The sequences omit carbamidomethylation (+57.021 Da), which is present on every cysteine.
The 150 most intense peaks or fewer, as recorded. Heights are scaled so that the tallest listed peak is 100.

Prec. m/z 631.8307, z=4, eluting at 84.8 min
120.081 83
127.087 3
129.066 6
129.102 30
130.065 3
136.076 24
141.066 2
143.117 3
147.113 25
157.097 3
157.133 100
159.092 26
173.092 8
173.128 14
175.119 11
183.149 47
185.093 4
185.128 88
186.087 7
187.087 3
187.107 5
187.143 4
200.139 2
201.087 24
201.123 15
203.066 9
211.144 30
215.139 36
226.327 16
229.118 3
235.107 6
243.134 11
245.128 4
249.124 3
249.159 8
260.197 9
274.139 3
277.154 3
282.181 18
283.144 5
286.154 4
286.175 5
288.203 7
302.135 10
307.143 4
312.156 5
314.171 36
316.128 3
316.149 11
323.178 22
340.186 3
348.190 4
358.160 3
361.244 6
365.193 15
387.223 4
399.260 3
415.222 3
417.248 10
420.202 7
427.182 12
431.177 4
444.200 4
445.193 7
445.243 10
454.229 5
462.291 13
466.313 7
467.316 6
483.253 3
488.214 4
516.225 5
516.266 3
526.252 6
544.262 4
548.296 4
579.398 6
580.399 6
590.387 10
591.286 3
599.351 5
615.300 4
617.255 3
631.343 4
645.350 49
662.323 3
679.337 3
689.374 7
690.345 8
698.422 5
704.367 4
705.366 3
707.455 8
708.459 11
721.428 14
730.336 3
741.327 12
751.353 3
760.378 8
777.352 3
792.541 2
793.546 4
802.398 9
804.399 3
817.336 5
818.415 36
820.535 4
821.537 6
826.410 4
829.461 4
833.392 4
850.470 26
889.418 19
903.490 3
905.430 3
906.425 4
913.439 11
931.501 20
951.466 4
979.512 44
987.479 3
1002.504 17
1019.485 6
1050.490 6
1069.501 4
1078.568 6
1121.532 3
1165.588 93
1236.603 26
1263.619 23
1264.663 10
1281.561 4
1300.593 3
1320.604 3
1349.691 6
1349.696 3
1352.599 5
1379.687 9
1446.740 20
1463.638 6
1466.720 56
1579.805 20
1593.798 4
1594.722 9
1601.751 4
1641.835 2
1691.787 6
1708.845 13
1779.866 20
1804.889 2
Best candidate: NLHPLNELFPLAYIEDPKMNR, probability 99%
Modifications: none | Molecular formula: C115H178N30O32S | Precursor error: -0.3 ppm | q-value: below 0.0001 | Observed mass: 2523.294 Da | Order taken from the database: N1-H3, P4-N6, A12-Y13, M19-N20
Annotated peaks:
175.119 y1
420.202 y3
548.296 y4
645.350 y5
323.178 y5++
760.378 y6
889.418 y7
1002.504 y8
1236.603 y10
1349.691 y11
1446.740 y12
1593.798 y13
365.193 b3
689.374 b6
818.415 b7
931.501 b8
1078.568 b9
200.139 a2
282.181 PLA internal
348.190 LAY internal
358.160 IED internal
445.243 PLAY internal
454.229 PLNE internal
120.081 F immonium
136.076 Y immonium
Likely co-fragmented peptide: LAEISDVWEEMKTTLK (3+, m/z 631.66): y1 147.113, b2 185.128, y2 260.197, b3 314.171, y3 361.244, y4 462.291, y5 590.387, y6 721.428, y7 850.470, y8 979.512, y9 1165.588, y10 1264.663, y11 1379.687, y12 1466.720, y13 1579.805, y14 1708.845

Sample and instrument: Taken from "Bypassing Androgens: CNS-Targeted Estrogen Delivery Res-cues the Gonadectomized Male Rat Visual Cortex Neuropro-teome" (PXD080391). The specimen is from Rattus norvegicus. Sample conditions: strain: Brown Norway; material: visual cortex; treatment: orchiectomy. Protease: trypsin. Acquired on Orbitrap Exploris 480.